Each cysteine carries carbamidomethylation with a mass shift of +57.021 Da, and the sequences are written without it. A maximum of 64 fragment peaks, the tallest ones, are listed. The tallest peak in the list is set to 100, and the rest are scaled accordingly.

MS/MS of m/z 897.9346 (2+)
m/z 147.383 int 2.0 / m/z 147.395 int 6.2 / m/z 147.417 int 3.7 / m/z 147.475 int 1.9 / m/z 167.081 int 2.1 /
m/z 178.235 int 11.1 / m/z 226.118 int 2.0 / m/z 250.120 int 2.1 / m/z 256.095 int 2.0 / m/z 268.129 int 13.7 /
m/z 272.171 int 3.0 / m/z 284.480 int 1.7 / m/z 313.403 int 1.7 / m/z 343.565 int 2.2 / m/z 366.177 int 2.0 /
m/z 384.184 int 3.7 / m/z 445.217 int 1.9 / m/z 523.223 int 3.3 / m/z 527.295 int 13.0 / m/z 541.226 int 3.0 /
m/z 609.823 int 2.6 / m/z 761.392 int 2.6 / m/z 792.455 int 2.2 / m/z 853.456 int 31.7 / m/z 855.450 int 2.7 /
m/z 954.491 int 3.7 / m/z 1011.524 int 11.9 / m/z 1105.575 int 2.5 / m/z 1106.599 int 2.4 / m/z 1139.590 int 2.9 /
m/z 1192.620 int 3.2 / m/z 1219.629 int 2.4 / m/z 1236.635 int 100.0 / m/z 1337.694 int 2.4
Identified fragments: 272.171 is y2, 527.295 is y5, 853.456 is y8, 954.491 is y9, 1011.524 is y10, 1139.590 is y11, 1236.635 is y12, 1337.694 is y13, 761.392 is y15^2, 1219.629 is y12-17, 609.823 is y12-18^2, 256.095 is b3-18, 541.226 is b6-18, 226.118 is internal-PQ
Best candidate: DGTPSTPQGTPQTPGTPR
Reliability: 99%
Molecular formula: C74H119N23O29
Calculated monoisotopic mass: 1793.8544 Da
Mass error: +0.1 ppm
Share of listed intensity explained: 72%
Bonds covered: 9 of 17
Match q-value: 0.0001
Protein's organism: Trichoplusia ni
Measured neutral mass: 1793.855 Da
Residues the ladder does not order: D1-T3, P4-S5, P11-T13, P14-T16, P17-R18

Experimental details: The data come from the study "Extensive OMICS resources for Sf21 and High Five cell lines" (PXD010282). Species listed for the study: Spodoptera frugiperda and Trichoplusia ni. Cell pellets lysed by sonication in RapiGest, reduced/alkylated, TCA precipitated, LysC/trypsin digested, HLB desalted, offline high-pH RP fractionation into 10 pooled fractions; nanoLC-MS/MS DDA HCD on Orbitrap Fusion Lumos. Sample details: strain: High Five; material: cells; extract: tryptic peptides, high pH reversed-phase prefractionated; method: MaxQuant Andromeda peak list, HCD FTMS. Digestion of the proteins employed trypsin. Fragment peaks have been charge-reduced to 1+ wherever their charge could be determined.